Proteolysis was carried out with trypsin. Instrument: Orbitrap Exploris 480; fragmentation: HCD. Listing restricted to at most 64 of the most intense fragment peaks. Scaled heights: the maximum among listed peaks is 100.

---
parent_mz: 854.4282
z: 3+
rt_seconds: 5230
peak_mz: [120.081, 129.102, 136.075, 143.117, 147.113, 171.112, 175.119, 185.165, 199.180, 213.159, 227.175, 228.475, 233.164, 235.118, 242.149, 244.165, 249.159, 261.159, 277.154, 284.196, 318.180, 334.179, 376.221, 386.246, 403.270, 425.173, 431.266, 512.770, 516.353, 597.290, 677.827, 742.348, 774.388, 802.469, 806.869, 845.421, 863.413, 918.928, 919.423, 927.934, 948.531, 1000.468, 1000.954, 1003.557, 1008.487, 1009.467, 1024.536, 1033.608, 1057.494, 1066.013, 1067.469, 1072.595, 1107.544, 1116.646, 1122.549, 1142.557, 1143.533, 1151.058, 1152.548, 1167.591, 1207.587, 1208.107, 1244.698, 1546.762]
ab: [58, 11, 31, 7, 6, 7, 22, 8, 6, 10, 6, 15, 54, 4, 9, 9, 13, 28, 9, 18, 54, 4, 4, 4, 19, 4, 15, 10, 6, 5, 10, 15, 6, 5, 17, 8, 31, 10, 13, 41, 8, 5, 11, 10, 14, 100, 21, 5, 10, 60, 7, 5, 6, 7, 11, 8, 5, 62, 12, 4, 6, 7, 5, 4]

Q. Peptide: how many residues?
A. 21 residues.

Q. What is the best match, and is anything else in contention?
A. FLGLLYELEENTDKAVECYRR (0.99)

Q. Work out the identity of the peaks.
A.
- 175.119: y1+
- 597.290: y4+
- 1024.536: y8+
- 512.770: y8++
- 677.827: y11++
- 742.348: y12++
- 806.869: y13++
- 863.413: y14++
- 927.934: y15++
- 1009.467: y16++
- 1066.013: y17++
- 1122.549: y18++
- 1151.058: y19++
- 261.159: b2+
- 318.180: b3+
- 431.266: b4+
- 918.928: y15-H2O++
- 919.423: y15-NH3++
- 1000.468: y16-H2O++
- 1000.954: y16-NH3++
- 1057.494: y17-NH3++
- 1142.557: y19-NH3++
- 233.164: a2+
- 403.270: a4+
- 143.117: int(LG-CO)
- 171.112: int(LG)
- 199.180: int(LL-CO)
- 227.175: int(LL)
- 249.159: int(LY-CO)
- 277.154: int(LY)
- 284.196: int(LGL)
- 120.081: imm(F)
- 136.075: imm(Y)

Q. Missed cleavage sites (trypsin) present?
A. Missed cleavage count: 2; located after K14 and R20.

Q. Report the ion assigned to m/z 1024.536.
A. At m/z 1024.536 the ion is y8+, which denotes the last 8 residues (KAVECYRR), charge 1+.

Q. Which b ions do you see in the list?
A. b2, b3 and b4.

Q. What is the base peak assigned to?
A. The m/z 1009.467 peak is y16++, meaning the last 16 residues (YELEENTDKAVECYRR), charge 2+.